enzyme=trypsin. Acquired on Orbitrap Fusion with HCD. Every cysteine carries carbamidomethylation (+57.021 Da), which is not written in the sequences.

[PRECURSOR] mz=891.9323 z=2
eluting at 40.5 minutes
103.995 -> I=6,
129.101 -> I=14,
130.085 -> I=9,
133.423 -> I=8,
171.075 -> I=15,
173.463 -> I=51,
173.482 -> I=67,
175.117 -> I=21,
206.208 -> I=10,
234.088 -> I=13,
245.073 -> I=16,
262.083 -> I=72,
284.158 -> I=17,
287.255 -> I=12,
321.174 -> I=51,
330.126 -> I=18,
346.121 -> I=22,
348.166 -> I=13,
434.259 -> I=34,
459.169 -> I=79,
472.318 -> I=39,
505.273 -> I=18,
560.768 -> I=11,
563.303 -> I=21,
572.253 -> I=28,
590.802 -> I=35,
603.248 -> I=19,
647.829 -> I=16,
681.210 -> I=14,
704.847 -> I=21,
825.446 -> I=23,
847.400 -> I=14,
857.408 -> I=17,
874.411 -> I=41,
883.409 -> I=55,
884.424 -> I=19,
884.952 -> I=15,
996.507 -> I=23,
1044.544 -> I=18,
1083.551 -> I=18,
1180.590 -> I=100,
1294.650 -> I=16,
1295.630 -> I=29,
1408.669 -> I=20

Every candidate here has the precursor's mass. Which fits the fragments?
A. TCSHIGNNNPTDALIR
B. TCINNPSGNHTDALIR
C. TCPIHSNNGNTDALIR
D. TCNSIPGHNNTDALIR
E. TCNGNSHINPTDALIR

(B)
Matched b and y ion counts: 3 for A, 13 for B, 3 for C, 3 for D and 3 for E.

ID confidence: 0.99
What each peak is:
  175.117 y1
  472.318 y4
  825.446 y7
  996.507 y9
  1083.551 y10
  1180.590 y11
  590.802 y11(2+)
  1294.650 y12
  647.829 y12(2+)
  1408.669 y13
  704.847 y13(2+)
  262.083 b2
  603.248 b5
  234.088 a2
  883.409 prec-NH3(2+)